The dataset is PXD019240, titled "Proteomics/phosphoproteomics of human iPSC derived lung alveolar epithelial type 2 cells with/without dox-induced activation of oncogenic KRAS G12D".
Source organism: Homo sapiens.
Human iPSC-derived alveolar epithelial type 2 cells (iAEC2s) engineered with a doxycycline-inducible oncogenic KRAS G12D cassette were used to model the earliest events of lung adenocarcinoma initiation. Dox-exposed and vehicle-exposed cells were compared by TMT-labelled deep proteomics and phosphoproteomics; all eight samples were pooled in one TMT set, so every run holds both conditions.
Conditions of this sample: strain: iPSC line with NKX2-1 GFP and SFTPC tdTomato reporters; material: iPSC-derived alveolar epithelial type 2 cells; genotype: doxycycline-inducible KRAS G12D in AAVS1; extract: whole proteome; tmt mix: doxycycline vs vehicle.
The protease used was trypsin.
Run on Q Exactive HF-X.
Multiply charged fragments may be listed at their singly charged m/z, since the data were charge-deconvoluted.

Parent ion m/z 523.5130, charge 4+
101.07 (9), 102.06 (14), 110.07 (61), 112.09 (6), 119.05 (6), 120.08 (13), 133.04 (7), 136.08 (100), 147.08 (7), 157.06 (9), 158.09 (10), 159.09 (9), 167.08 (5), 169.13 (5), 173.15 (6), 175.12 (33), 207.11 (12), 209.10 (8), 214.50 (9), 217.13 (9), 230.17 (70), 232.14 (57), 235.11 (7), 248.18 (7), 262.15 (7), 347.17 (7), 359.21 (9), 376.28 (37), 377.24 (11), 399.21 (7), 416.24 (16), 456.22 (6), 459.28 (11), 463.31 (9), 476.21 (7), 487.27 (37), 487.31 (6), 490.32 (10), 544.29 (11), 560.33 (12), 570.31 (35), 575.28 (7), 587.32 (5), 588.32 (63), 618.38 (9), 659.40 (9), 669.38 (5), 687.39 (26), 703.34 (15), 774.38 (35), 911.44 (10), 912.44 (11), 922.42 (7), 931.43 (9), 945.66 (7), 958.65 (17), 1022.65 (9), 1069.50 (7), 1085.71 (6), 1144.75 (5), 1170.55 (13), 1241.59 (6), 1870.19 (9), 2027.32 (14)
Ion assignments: 101.07 immonium Q | 102.06 immonium E | 110.07 immonium H | 112.09 immonium R-NH3 | 136.08 immonium Y | 158.09 y1-NH3 | 175.12 y1 | 207.11 internal YA-CO | 209.10 internal HA | 230.17 tag ion | 232.14 y2 | 235.11 internal YA | 347.17 y3 | 359.21 b1 | 416.24 b2 | 456.22 y8^2 | 459.28 a3 | 476.21 y4 | 487.27 b3 | 560.33 a4 | 570.31 b4-H2O | 575.28 y5 | 588.32 b4 | 659.40 a5 | 669.38 b5-H2O | 687.39 b5 | 703.34 y6 | 774.38 y7 | 911.44 y8 | 912.44 y8 13C | 1069.50 y10 | 1170.55 y11 | 1241.59 y12
Putative peptide: (tmt)-EGATVYATGTHAQVEDGR
Chance of being right: 0.99
Close rivals: none
PTMs: a TMT 6/10/11-plex tag on the N-terminus | Molecular formula: C85[13C]4H140N25[15N]O32 | Monoisotopic mass: 2090.0232 Da | Intensity explained: 72% | Organism: Homo sapiens